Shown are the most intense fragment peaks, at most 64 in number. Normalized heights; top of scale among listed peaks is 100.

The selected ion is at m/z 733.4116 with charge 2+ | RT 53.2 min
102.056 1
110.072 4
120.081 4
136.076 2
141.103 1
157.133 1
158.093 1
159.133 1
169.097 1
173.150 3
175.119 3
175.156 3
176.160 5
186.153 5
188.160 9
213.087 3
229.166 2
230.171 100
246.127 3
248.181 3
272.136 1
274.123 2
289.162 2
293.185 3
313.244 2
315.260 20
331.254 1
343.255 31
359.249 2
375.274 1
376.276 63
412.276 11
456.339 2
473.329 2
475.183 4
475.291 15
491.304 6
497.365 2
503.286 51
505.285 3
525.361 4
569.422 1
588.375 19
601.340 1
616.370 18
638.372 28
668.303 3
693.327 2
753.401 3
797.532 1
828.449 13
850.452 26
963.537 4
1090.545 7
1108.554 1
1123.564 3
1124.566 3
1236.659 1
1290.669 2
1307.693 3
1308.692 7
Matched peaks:
imm(F)	120.081
PD internal	213.087
intact tag	230.171
C[+57.0215]L-CO internal	246.127
C[+57.0215]L internal	274.123
a1	315.260
b1	343.255
y1-NH3	359.249
y1	376.276
PDFD internal	475.183
a2	475.291
y2	491.304
b2	503.286
a3	588.375
b3	616.370
y3	638.372
y4	753.401
b5	828.449
y5	850.452
y6	963.537
b7	1090.545
y7	1123.564
y7 iso1	1124.566
Peptide matches:
  [+229.1629]-LC[+57.0215]LPDFDK[+229.1629] | 0.99
PTMs: a TMT 6/10/11-plex tag on the N-terminus, carbamidomethylation on C2 and a TMT 6/10/11-plex tag on K8 | Calculated mass: 1464.8052 Da | Mass error: +2.3 ppm | Bonds covered: 7 of 7 | Precursor neutral mass: 1464.809 Da | Residues the ladder does not order: none

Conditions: Taxonomy: Mus musculus. Sample conditions: strain: C57BL/6 background; material: tibialis anterior muscle; health: mixed: healthy and Duchenne muscular dystrophy models; multiplexed genotypes: wild type, mdx, mdx52 (3 mice each); fraction: IEF fraction 36. Digestion enzyme: trypsin. The peptide ions were fragmented by HCD; the mass spectrometer was Q Exactive.